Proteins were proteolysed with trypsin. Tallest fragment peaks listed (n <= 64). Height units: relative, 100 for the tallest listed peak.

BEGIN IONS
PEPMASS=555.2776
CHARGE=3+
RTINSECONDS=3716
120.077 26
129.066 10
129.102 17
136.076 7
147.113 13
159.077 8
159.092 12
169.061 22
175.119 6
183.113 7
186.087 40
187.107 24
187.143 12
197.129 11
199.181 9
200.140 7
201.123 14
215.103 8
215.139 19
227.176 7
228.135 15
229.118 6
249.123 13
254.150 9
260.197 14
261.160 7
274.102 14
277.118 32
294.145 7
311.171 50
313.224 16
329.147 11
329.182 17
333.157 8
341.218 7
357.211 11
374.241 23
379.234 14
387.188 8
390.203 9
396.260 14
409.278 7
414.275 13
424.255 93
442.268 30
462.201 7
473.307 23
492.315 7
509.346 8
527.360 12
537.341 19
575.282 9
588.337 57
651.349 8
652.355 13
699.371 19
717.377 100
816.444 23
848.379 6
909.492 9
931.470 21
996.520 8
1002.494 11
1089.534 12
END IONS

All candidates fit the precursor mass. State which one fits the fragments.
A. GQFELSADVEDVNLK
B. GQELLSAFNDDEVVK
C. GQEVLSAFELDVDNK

A, sequence GQFELSADVEDVNLK.

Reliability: secure
Annotation:
y1-H2O: 129.10
y1: 147.11
b2-NH3: 169.06
b2: 186.09
y2: 260.20
int SAD: 274.10
int DVN: 329.15
b3: 333.16
y3-NH3: 357.21
y3: 374.24
int LSAD: 387.19
int FEL: 390.20
b4: 462.20
y4: 473.31
b5: 575.28
y5: 588.34
y6-H2O: 699.37
y6: 717.38
y7: 816.44
b8: 848.38
y8: 931.47
y10: 1089.53